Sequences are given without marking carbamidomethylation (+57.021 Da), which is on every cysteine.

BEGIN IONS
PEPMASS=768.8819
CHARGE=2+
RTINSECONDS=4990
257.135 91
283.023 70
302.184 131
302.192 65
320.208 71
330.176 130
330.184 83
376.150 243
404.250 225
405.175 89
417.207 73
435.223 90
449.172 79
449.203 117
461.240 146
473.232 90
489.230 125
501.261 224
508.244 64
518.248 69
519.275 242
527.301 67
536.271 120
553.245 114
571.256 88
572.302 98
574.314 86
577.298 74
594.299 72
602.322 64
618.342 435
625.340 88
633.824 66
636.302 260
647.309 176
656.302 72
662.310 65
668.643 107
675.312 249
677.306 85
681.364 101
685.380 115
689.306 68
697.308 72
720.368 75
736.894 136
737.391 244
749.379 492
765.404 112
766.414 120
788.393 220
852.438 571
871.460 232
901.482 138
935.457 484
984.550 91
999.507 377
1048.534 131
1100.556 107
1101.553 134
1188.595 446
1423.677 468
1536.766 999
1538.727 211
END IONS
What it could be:
1. IPDYLWLGLDGM[+15.9949]K, high, 90%
Mods: oxidation on M12
Chemical formula: C72H109N15O20S
Mass error: -13.1 ppm
Matched intensity: 40%
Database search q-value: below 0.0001
Protein's organism: Bos taurus
Precursor neutral mass: 1535.749 Da
Order taken from the database: P2-Y4, G8-K13
Annotated peaks: 376.150 [internal PDY], 449.172 [y4-NH3+], 489.230 [b4+], 572.302 [y6-CH4SO+], 602.322 [b5+], 636.302 [y6+], 675.312 [internal PDYLW], 685.380 [y7-CH4SO+], 749.379 [y7+], 788.393 [b6+], 871.460 [y8-CH4SO+], 901.482 [b7+], 935.457 [y8+], 1048.534 [y9+], 1423.677 [y12+], 1536.766 [prec+]
Apparently also in the isolation window: FSISTFSFVDSVAK (2+, m/z 767.89): 435.223 [b4+], 519.275 [y5+], 536.271 [b5+], 618.342 [y6+], 765.404 [y7+], 852.438 [y8+], 999.507 [y9+], 1100.556 [y10+]

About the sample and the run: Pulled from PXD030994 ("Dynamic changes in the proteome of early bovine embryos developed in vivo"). organism=Bos taurus. The sample: strain: Holstein (donor dams); material: pooled embryos; setting: developed in vivo; time: 8-12 cell stage. The proteins were cleaved with trypsin. MS used: timsTOF Pro.